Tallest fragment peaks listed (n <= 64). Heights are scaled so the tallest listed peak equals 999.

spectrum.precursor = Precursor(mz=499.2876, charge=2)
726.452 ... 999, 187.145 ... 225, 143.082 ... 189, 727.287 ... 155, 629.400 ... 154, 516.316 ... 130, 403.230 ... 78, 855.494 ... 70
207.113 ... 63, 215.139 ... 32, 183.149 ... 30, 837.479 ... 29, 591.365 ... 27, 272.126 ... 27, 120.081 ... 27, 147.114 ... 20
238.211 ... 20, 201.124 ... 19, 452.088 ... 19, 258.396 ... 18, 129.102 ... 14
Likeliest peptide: AAEPLLRLD (99%)
Molecular formula: C44H76N12O14
Share of listed intensity explained: 72%
Bond coverage: 5 of 8
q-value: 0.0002
Matched peaks:
  143.082 b2
  272.126 b3
  403.230 y3
  516.316 y4
  629.400 y5
  726.452 y6
  837.479 y7-H2O
  855.494 y7

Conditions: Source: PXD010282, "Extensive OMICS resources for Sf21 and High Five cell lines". Organisms in this study: Spodoptera frugiperda and Trichoplusia ni. Recorded for this sample: strain: High Five; material: cells; extract: tryptic peptides, high pH reversed-phase prefractionated; method: MaxQuant Andromeda peak list, HCD FTMS. Digested with trypsin. The peak lists were processed by MaxQuant, which moves fragments of known charge to their 1+ m/z.